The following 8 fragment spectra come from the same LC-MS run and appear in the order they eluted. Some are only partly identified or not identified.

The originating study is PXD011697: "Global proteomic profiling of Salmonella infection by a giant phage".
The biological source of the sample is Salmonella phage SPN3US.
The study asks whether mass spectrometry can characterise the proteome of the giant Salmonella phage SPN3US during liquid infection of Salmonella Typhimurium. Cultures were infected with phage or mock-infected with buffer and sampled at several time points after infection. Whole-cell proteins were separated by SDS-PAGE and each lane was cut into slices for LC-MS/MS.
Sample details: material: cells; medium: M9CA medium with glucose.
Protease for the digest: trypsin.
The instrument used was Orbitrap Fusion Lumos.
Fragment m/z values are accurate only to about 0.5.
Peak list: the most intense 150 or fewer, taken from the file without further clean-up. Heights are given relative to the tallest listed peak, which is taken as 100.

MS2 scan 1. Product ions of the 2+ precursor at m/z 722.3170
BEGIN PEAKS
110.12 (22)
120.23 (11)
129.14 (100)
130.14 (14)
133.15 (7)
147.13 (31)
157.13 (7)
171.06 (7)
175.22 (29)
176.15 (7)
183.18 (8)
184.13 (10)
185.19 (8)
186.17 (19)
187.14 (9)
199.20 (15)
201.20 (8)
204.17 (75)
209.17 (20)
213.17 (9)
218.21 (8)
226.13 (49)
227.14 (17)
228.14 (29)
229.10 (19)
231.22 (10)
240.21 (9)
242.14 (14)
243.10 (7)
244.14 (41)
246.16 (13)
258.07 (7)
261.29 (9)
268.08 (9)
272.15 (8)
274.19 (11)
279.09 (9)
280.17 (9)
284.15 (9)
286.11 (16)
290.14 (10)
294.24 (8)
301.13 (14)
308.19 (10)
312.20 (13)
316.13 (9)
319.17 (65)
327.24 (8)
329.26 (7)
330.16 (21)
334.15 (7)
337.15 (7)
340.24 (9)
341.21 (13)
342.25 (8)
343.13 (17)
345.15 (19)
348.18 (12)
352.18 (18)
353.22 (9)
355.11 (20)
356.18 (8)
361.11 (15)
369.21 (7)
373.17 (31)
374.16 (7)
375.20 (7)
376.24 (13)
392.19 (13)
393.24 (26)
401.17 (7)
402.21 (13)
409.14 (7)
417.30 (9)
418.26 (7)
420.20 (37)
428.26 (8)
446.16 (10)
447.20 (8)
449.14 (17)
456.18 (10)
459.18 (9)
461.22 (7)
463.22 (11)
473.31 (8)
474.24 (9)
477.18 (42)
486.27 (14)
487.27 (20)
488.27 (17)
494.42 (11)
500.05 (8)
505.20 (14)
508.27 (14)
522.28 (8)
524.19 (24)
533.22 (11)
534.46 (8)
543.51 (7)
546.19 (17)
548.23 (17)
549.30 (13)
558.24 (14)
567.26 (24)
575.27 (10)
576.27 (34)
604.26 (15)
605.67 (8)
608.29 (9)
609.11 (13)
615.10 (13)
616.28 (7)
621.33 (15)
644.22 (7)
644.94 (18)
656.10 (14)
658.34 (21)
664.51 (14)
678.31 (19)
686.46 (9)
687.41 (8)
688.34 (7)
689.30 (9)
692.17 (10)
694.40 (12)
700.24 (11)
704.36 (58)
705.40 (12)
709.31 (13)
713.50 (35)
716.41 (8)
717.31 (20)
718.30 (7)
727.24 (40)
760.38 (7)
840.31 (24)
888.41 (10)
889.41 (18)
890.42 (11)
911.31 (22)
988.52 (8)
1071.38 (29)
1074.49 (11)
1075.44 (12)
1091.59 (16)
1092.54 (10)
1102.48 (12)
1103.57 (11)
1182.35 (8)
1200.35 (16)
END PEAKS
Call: DKEC(+57.02)ALC(+57.02)FTN(+0.98)GK [very high, 99%]
Fragment assignments: y(1)-H2O+ 129.14, y(1)+ 147.13, y(2)+ 204.17, b(2)-H2O+ 226.13, b(2)+ 244.14, y(3)-H2O+ 301.13, y(3)+ 319.17, a(3)+ 345.15, b(3)-H2O+ 355.11, b(3)+ 373.17, b(3)+ isotope 374.16, y(4)-H2O+ 402.21, y(4)+ 420.20, a(4)+ 505.20, b(4)+ 533.22, y(5)+ 567.26, a(5)+ 576.27, b(5)+ 604.26, y(6)-H2O+ 709.31, precursor-H2O++ 713.50, b(6)+ 717.31, b(6)+ isotope 718.30, y(6)+ 727.24, y(7)+ 840.31, y(9)+ 1071.38

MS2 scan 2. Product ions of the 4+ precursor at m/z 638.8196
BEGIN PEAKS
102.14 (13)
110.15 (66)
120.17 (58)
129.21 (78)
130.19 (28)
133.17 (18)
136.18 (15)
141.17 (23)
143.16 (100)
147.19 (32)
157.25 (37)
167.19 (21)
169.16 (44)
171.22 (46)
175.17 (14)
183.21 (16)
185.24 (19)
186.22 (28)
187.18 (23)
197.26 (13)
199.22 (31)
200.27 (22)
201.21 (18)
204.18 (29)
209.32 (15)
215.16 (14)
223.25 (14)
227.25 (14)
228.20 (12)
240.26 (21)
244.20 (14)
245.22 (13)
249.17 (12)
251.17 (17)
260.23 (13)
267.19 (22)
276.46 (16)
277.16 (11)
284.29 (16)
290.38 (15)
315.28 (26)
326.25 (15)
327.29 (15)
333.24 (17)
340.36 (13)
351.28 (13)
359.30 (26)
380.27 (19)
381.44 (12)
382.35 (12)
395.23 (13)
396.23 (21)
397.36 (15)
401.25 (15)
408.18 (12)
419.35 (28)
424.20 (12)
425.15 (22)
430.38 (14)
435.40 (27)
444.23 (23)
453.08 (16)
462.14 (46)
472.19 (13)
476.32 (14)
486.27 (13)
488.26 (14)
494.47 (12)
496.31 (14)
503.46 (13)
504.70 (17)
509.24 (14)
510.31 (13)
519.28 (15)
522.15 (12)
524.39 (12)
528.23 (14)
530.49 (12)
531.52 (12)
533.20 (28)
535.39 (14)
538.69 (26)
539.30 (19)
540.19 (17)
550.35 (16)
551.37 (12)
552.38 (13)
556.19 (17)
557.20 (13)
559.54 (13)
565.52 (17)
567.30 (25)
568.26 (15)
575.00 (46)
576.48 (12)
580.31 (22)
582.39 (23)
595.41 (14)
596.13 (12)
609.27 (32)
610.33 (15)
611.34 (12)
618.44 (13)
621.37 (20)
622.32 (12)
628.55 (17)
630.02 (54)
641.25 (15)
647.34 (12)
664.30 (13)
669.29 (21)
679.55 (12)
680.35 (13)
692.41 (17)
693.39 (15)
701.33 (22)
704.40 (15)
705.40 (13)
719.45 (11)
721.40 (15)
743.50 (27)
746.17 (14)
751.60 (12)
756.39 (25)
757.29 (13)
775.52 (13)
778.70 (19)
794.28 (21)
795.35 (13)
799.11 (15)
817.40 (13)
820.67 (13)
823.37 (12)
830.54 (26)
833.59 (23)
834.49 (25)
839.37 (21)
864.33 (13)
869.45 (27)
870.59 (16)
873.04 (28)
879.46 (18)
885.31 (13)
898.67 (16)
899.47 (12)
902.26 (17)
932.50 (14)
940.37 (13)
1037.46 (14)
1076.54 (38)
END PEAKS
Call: GKEQHVTIPAH(+57.02)QVNAEFFEEGK [moderate, 70%]; alternatively GKEQH(+57.02)VTIPAHQVNAEFFEEGK [very low, 10%]; alternatively another sequence or form [very low, 20%]
Fragment assignments under the best match: immonium H 110.15, immonium F 120.17, y(1)-H2O+ 129.21, y(1)+ 147.19, b(2)-NH3+ 169.16, b(2)+ or y(2)-H2O+ 186.22, y(2)+ 204.18, y(3)+ 333.24, y(4)+ 462.14, b(5)+ 580.31, y(5)+ 609.27, y(5)+ isotope 610.33, b(11)++ 628.55, y(6)+ 756.39, y(6)+ isotope 757.29, b(14)++ 799.11, y(14)++ 830.54, b(15)++ 834.49, y(7)+ 885.31

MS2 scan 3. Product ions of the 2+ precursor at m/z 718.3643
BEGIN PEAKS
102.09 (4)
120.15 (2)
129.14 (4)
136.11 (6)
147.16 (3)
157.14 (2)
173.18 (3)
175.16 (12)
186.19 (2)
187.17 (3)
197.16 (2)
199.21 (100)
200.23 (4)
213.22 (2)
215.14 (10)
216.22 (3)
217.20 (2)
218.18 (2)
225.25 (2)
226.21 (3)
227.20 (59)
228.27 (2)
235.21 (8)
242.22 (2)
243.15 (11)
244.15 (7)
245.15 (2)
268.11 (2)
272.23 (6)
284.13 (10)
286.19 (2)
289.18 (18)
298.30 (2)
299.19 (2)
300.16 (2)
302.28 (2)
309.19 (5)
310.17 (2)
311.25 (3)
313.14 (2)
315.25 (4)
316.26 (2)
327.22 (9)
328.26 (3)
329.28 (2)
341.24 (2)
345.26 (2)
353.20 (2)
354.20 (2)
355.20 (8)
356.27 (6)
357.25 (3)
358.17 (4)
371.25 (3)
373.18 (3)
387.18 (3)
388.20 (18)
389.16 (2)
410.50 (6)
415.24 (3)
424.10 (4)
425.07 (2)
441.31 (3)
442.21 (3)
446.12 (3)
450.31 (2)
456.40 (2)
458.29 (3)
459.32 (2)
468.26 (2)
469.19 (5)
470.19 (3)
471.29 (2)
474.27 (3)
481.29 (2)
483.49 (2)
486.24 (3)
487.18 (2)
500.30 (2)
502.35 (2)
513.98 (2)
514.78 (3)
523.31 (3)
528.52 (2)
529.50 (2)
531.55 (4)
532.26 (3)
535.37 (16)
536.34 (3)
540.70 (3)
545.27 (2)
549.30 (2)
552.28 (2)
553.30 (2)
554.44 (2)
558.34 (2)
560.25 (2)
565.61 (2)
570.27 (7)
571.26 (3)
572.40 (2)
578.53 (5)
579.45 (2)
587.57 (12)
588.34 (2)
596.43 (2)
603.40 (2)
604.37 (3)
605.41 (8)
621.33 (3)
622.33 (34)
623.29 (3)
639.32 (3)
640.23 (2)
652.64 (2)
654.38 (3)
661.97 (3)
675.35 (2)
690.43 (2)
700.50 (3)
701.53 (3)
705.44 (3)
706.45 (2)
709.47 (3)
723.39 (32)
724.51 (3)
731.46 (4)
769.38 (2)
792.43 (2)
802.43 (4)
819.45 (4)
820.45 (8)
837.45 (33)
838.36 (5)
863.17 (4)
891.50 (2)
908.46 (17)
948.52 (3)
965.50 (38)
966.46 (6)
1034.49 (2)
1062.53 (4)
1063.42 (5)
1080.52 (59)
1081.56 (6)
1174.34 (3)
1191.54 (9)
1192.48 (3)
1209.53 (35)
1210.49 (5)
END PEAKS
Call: LLEN(+0.98)GANTSFVNR [very high, 99%]
Fragment assignments: immonium F 120.15, y(1)-H2O+ 157.14, y(1)+ 175.16, a(2)+ 199.21, b(2)+ 227.20, y(2)+ 289.18, y(3)-NH3+ 371.25, y(3)+ 388.20, y(3)+ isotope 389.16, a(5)+ 500.30, y(4)+ 535.37, y(4)+ isotope 536.34, y(5)-H2O+ 604.37, y(11)++ or y(5)-NH3+ 605.41, y(5)+ 622.33, y(5)+ isotope 623.29, y(6)+ 723.39, y(6)+ isotope 724.51, y(7)-H2O+ 819.45, y(7)-NH3+ 820.45, y(7)+ 837.45, y(7)+ isotope 838.36, y(8)+ 908.46, y(9)-NH3+ 948.52, y(9)+ 965.50, y(9)+ isotope 966.46, y(10)-H2O+ 1062.53, y(10)+ 1080.52, y(10)+ isotope 1081.56, y(11)-H2O+ 1191.54, y(11)+ 1209.53, y(11)+ isotope 1210.49

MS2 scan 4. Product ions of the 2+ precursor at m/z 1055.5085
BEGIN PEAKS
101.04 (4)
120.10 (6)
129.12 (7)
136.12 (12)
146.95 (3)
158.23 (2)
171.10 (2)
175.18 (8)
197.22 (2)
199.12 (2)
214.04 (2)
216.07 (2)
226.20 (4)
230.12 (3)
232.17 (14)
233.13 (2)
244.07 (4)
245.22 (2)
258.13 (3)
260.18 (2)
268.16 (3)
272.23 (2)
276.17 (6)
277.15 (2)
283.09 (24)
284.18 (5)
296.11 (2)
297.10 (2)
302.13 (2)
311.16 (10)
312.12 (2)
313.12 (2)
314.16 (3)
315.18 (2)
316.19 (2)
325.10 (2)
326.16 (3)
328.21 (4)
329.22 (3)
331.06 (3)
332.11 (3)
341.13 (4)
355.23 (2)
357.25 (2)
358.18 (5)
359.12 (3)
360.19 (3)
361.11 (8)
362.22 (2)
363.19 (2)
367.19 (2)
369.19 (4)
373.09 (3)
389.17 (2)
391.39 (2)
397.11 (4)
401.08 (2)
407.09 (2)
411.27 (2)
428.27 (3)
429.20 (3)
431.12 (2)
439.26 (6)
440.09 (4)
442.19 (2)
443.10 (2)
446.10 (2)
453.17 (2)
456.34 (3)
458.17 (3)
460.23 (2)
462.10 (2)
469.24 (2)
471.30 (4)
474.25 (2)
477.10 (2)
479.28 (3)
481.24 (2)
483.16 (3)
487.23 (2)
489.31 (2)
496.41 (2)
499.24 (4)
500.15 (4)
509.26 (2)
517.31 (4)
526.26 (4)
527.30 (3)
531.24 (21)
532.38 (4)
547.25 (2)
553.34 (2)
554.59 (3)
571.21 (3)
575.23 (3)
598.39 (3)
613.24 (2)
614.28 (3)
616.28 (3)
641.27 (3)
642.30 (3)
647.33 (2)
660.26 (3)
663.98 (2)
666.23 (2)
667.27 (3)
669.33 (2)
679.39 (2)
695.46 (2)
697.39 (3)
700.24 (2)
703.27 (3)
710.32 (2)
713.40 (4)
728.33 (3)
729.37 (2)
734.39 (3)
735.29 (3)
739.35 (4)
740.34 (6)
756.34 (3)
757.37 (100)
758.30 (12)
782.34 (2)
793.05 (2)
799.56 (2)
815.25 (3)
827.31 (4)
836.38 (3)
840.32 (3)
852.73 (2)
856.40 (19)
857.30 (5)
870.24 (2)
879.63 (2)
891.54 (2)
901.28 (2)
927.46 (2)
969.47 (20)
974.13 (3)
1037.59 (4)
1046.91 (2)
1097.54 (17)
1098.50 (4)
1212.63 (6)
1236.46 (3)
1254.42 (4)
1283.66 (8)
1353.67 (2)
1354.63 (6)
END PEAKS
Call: YFQSDN(+0.98)AADKLVPEGIEGR [very high, 98%]
Fragment assignments: immonium F 120.10, y(1)+ 175.18, y(2)+ 232.17, a(2)+ 283.09, b(2)+ 311.16, y(3)+ 361.11, y(3)+ isotope 362.22, a(3)+ 411.27, b(3)+ 439.26, y(4)+ 474.25, b(4)+ 526.26, y(5)+ 531.24, y(5)+ isotope 532.38, a(5)+ 613.24, b(5)+ 641.27, y(6)+ 660.26, a(6)+ 728.33, y(7)-NH3+ 740.34, b(6)+ 756.34, y(7)+ 757.37, y(7)+ isotope 758.30, b(7)+ 827.31, y(8)+ 856.40, y(8)+ isotope 857.30, y(9)+ 969.47, y(10)+ 1097.54, y(10)+ isotope 1098.50, y(11)+ 1212.63, y(12)+ 1283.66, b(12)+ 1353.67, y(13)+ 1354.63

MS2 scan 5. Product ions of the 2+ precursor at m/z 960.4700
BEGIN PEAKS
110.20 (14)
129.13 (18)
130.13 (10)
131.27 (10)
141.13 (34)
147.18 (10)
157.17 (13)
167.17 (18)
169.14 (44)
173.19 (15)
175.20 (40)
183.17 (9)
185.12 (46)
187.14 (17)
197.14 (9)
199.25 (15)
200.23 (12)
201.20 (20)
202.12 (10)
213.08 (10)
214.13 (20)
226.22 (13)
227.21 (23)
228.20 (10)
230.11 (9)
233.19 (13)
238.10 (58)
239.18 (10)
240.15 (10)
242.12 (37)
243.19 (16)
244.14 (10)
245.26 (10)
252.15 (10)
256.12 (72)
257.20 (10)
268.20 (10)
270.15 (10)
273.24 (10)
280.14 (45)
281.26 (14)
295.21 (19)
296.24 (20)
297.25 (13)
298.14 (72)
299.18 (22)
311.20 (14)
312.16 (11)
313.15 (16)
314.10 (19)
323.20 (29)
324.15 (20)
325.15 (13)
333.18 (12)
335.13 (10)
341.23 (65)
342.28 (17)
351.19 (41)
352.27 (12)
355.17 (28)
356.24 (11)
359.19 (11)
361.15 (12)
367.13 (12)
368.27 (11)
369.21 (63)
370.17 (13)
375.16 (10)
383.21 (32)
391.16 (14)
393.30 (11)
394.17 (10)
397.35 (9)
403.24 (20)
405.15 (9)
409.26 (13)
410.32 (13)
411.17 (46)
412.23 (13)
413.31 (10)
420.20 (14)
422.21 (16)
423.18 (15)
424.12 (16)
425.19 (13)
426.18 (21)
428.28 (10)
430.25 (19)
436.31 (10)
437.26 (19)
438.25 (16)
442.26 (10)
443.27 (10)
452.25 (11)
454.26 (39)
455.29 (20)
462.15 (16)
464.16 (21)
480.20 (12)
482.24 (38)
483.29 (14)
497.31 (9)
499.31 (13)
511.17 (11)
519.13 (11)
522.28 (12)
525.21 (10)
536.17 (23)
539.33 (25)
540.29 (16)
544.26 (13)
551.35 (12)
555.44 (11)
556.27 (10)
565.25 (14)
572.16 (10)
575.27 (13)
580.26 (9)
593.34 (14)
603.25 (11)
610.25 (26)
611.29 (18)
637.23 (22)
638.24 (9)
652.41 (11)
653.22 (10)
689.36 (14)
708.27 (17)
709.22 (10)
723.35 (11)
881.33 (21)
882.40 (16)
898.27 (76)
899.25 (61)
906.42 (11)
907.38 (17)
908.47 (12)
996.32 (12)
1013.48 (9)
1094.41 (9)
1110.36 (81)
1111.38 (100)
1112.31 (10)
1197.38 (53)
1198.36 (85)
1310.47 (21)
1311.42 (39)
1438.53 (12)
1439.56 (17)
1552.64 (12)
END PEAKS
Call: APSLLQLSPDW(+3.99)ATNSC(+57.02)R [high, 90%]
Fragment assignments: a(2)+ 141.13, y(1)-H2O+ 157.17, b(2)+ 169.14, y(1)+ 175.20, b(3)-H2O+ 238.10, b(3)+ 256.12, y(2)+ 335.13, a(4)+ 341.23, b(4)-H2O+ 351.19, b(4)-H2O+ isotope 352.27, b(4)+ 369.21, b(4)+ isotope 370.17, y(3)-NH3+ 405.15, y(3)+ 422.21, a(5)+ 454.26, b(5)-H2O+ 464.16, b(5)+ 482.24, b(5)+ isotope 483.29, y(4)+ 536.17, b(6)-NH3+ 593.34, b(6)+ 610.25, y(5)+ 637.23, y(5)+ isotope 638.24, y(6)+ 708.27, y(6)+ isotope 709.22, b(7)+ 723.35, y(7)-NH3+ 881.33, y(7)+ 898.27, b(9)+ 907.38, b(9)+ isotope 908.47, y(8)+ 1013.48, y(9)+ 1110.36, y(10)+ 1197.38, y(11)+ 1310.47, y(12)+ 1438.53

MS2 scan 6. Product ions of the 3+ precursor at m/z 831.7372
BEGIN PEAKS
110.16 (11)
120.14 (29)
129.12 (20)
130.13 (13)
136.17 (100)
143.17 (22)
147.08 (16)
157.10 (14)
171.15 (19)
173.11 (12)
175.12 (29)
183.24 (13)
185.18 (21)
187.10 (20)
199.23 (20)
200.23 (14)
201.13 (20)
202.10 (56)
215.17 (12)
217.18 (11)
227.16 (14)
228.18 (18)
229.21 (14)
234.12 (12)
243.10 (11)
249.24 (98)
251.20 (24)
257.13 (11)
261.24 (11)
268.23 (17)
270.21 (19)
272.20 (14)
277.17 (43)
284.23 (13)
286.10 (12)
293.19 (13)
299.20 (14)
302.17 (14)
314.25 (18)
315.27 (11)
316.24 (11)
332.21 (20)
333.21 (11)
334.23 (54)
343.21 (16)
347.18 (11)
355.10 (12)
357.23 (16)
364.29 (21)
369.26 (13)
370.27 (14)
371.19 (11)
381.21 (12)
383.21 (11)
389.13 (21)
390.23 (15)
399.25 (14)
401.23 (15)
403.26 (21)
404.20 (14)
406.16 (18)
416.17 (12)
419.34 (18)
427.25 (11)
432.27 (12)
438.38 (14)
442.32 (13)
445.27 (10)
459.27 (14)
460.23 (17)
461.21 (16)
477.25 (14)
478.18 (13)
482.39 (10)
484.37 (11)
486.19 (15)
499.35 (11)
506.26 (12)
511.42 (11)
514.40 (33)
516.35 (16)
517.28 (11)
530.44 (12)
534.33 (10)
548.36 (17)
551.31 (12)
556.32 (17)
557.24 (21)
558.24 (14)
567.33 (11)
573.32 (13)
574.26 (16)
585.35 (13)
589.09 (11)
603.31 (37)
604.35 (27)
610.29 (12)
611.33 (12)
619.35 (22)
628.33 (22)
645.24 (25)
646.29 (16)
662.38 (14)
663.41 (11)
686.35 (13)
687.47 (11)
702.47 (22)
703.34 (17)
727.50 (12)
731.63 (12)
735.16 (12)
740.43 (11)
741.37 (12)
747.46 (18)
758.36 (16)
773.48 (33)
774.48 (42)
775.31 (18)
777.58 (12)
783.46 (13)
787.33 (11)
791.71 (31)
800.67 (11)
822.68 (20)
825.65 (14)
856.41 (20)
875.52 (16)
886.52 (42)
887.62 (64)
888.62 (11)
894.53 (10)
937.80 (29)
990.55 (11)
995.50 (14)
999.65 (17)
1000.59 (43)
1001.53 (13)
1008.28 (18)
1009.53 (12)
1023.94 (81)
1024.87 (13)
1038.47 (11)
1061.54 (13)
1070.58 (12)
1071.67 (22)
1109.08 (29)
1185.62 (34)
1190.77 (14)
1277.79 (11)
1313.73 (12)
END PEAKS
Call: YLGIGDYESW(+31.99)SEADKQAFLIR [high, 85%]; alternatively another sequence or form [very low, 15%]
Fragment assignments: immonium F 120.14, immonium Y 136.17, y(1)-H2O+ 157.10, y(1)+ 175.12, a(2)+ 249.24, y(2)-H2O+ 270.21, b(2)+ 277.17, b(3)+ 334.23, y(3)+ 401.23, y(4)+ 548.36, b(6)+ or y(5)+ 619.35, y(6)+ 747.46, y(13)++ 791.71, y(14)++ 856.41, y(7)+ 875.52, y(8)+ 990.55, y(16)++ 995.50, y(17)++ 1023.94, y(9)+ 1061.54, y(19)++ 1109.08, y(11)+ 1277.79

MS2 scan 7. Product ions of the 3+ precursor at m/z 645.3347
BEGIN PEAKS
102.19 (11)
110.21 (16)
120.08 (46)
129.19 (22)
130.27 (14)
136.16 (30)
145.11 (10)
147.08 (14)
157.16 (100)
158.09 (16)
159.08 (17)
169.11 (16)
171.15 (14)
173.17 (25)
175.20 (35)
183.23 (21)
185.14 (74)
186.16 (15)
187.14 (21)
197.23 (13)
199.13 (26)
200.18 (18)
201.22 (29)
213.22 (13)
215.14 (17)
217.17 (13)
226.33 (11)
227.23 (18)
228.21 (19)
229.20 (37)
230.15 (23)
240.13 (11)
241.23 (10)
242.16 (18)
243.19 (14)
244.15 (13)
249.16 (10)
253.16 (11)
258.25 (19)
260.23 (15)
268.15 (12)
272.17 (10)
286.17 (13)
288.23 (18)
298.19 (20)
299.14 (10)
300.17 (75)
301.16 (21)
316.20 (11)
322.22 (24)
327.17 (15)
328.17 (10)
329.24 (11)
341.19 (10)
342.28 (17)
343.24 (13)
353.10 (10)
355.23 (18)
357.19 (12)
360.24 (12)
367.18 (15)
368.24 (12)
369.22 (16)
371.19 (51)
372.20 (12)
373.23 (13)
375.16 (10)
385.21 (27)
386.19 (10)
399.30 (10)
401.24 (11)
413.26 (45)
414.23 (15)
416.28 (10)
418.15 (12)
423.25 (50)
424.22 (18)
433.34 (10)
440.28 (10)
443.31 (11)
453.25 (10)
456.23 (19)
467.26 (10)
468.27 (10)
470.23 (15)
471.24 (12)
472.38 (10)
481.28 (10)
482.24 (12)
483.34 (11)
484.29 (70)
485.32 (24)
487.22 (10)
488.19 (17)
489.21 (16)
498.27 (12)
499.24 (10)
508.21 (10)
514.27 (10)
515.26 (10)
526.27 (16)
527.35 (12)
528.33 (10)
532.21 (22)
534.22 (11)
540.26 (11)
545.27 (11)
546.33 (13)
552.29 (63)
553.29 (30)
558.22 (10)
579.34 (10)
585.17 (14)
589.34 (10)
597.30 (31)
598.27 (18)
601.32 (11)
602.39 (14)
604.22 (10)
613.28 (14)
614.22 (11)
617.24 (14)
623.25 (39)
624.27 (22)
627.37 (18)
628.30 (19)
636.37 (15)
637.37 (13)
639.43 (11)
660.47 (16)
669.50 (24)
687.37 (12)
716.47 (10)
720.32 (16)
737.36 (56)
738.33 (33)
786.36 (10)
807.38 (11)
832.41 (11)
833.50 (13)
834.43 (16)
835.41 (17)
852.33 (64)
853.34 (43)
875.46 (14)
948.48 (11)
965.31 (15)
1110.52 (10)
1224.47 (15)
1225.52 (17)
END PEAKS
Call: AIIDAILN(+0.98)GSLDNAETFR [high, 90%]
Fragment assignments: immonium F 120.08, a(2)+ or y(1)-H2O+ 157.16, y(1)+ 175.20, b(2)+ 185.14, b(3)+ 298.19, y(2)+ 322.22, b(4)+ 413.26, b(4)+ isotope 414.23, y(3)+ 423.25, y(3)+ isotope 424.22, b(5)+ 484.29, y(4)+ 552.29, y(4)+ isotope 553.29, b(6)-H2O+ 579.34, b(6)+ 597.30, y(5)+ 623.25, y(12)++ 669.50, y(6)-NH3+ 720.32, y(6)+ 737.36, y(6)+ isotope 738.33, y(7)-H2O+ 834.43, y(7)-NH3+ 835.41, y(7)+ 852.33, y(7)+ isotope 853.34, y(16)++ 875.46, y(8)-NH3+ 948.48, y(11)+ 1224.47

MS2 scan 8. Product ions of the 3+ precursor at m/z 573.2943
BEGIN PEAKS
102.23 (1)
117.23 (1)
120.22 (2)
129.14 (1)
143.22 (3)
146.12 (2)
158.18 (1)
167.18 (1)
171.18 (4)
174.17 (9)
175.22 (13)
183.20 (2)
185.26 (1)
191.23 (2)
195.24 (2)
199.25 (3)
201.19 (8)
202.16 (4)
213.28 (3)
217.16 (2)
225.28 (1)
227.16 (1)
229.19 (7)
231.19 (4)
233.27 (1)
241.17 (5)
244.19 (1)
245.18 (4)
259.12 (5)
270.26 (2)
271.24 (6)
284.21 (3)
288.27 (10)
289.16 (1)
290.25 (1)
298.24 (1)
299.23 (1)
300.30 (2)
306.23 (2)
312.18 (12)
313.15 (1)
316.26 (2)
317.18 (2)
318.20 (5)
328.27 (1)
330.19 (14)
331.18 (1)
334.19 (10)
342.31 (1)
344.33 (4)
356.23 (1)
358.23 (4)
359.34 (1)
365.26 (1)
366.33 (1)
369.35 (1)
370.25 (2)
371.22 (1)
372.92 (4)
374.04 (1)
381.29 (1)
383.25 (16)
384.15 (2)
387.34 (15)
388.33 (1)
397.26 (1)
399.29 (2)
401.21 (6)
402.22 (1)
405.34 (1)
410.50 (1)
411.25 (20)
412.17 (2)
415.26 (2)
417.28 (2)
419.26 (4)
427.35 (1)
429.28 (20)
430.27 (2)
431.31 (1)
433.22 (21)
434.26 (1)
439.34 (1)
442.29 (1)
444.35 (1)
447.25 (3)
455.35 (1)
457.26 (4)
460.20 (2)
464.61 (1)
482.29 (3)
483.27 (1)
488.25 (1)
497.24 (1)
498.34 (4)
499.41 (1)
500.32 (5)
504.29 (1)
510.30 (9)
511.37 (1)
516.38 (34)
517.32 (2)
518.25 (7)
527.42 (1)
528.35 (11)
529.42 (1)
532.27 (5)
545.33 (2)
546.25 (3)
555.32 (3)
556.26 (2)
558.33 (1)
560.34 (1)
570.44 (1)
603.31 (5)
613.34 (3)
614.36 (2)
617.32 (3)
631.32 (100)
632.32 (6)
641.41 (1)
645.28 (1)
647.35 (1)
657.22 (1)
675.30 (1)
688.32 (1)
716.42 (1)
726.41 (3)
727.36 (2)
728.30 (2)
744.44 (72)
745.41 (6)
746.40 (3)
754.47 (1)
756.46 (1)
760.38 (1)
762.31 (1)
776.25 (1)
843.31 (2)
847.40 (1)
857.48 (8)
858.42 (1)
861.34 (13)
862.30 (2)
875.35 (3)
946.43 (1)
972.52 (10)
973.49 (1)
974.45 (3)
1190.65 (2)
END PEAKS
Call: EEAVVW(+31.99)DILDEVIR [high, 90%]
Fragment assignments: y(1)+ 175.22, a(2)+ 231.19, b(2)-H2O+ 241.17, b(2)+ 259.12, y(2)-H2O+ 270.26, y(2)-NH3+ 271.24, y(2)+ 288.27, b(3)-H2O+ 312.18, b(3)+ 330.19, y(6)++ 372.92, y(3)+ 387.34, y(3)+ isotope 388.33, b(4)-H2O+ 411.25, b(4)-H2O+ isotope 412.17, b(4)+ or y(7)++ 429.28, y(4)-H2O+ 498.34, y(4)-H2O+ isotope 499.41, a(5)+ 500.32, b(5)-H2O+ 510.30, b(5)-H2O+ isotope 511.37, y(4)+ 516.38, y(4)+ isotope 517.32, b(5)+ 528.35, b(5)+ isotope 529.42, y(5)-H2O+ 613.34, y(5)+ 631.32, y(5)+ isotope 632.32, y(6)-H2O+ 726.41, y(6)-H2O+ isotope 727.36, y(6)+ 744.44, y(6)+ isotope 745.41, y(7)+ 857.48, y(7)+ isotope 858.42, b(7)+ 861.34, b(7)+ isotope 862.30, y(8)+ 972.52, y(8)+ isotope 973.49, b(8)+ 974.45